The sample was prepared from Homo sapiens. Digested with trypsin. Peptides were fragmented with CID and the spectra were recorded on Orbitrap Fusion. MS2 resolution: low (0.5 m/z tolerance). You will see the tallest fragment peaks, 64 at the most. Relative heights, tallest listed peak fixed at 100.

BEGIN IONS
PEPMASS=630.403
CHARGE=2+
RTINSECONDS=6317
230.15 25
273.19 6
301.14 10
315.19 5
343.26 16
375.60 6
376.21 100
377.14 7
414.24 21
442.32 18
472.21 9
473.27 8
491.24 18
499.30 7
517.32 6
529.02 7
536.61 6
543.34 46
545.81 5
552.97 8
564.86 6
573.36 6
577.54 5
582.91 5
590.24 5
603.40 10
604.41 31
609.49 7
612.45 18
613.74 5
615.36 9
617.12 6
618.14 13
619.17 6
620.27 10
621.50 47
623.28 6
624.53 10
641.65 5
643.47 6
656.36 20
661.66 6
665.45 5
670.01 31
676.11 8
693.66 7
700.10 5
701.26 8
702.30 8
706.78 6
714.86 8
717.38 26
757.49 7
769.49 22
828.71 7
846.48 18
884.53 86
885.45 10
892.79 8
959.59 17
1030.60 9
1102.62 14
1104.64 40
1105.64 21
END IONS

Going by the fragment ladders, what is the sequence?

The 2+ precursor ion, m/z 630.403, has neutral mass 1258.791 Da.

y ladder, read from the C-terminal end, beginning with water plus a proton (19.018):
y1 376.21: +357.19 = K(+229.16)
y2 491.24: +115.03 = D
y3 604.41: +113.17 = L/I
y4 717.38: +112.97 = L/I
y5 846.48: +129.10 = E
y6 959.59: +113.11 = L/I
What remains between the final y ion and the whole peptide (MH+)? 300.21 = A with the terminal +229.16

b-ion ladder, read starting at the N-terminus, from a single proton (1.007):
b1 301.14: +300.13 = A with the terminal +229.16
b2 414.24: +113.10 = L/I
b3 543.34: +129.10 = E
b4 656.36: +113.02 = L/I
b5 769.49: +113.13 = L/I
b6 884.53: +115.04 = D
From the end of the b ladder to the whole peptide (MH+, less water): 357.26 = K(+229.16)

[TMT6plex]-ALEILDK[TMT6plex] is the matched peptide, and its calculated mass is 1258.790 Da. Note that the steps do not separate L from I.

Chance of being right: 0.95
Alternatives: [TMT6plex]-AIELLDK[TMT6plex]: 0.05
Fragment ions, taking the likeliest candidate: y1 = 376.21; b6 = 884.53; precursor-H2O 2+ = 621.50; b3 = 543.34; y3 = 604.41; y4 = 717.38; b5 = 769.49; b2 = 414.24; b4 = 656.36; y2 = 491.24; y5 = 846.48; y6 = 959.59; b6 iso1 = 885.45; b1 = 301.14; y1 iso1 = 377.14; a1 = 273.19